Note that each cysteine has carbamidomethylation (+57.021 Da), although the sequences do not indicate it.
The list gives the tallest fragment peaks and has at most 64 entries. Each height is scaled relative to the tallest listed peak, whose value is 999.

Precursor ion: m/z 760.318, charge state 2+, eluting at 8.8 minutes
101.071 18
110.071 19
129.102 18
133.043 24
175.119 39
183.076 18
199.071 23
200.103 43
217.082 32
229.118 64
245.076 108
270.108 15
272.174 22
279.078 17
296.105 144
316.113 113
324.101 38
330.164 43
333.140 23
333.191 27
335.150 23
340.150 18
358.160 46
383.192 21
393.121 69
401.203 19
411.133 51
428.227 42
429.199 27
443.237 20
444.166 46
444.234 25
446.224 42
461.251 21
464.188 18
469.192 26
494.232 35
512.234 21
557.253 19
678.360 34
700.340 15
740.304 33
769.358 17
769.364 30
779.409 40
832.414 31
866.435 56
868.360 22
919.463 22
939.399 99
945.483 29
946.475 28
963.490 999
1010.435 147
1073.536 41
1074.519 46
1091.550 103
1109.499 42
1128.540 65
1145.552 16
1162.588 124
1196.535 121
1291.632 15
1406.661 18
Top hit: CYSVAAQFEECR - 99%
Modified residues: only the fixed ones | Chemical formula: C63H94N18O22S2 | Neutral mass: 1518.621 Da | Stretches of unproven order: C1-Y2, F8-E9
Matched peaks: 1010.44 (y8), 296.11 (a2), 1196.54 (y10), 939.40 (y7), 393.12 (b3-H2O), 411.13 (b3), 1109.50 (y9), 175.12 (y1), 324.10 (b2), 740.30 (y5), 133.04 (a1), 335.15 (y2), 868.36 (y6), 464.19 (y3), 101.07 (immonium Q)

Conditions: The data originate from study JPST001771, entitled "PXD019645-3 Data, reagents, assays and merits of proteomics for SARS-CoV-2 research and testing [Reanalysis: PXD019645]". Sample conditions: material: cells. Peptides were generated by digestion with trypsin. Note that the instrument was Orbitrap Fusion Lumos.